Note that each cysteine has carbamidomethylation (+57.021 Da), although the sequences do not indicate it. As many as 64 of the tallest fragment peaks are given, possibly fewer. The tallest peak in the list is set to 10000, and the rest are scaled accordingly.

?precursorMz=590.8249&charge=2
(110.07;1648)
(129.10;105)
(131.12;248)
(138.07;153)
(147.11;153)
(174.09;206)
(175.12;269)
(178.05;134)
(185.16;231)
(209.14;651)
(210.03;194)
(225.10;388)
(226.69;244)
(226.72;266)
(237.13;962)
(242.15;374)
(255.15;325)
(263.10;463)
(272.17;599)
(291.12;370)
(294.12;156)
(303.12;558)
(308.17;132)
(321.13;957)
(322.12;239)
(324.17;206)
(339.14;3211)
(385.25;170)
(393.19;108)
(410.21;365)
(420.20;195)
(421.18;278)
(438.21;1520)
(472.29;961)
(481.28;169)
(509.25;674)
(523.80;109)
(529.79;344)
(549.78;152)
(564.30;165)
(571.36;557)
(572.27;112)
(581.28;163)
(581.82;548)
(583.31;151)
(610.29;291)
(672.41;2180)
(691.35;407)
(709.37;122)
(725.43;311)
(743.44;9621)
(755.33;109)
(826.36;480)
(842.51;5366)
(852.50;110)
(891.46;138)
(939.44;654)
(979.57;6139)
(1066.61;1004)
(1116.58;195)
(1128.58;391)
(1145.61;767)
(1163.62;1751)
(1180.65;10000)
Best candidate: not identified

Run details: Taxon: Homo sapiens. Conditions of this sample: material: cell lysate immunoprecipitate; genotype: USP20-Flag overexpression; treatment: anti-Flag (USP20-Flag) pull-down. Digestion protease: trypsin. Mass spectrometer used: Orbitrap Exploris 480. Fragments with a clear isotope pattern were recalculated as singly charged ions.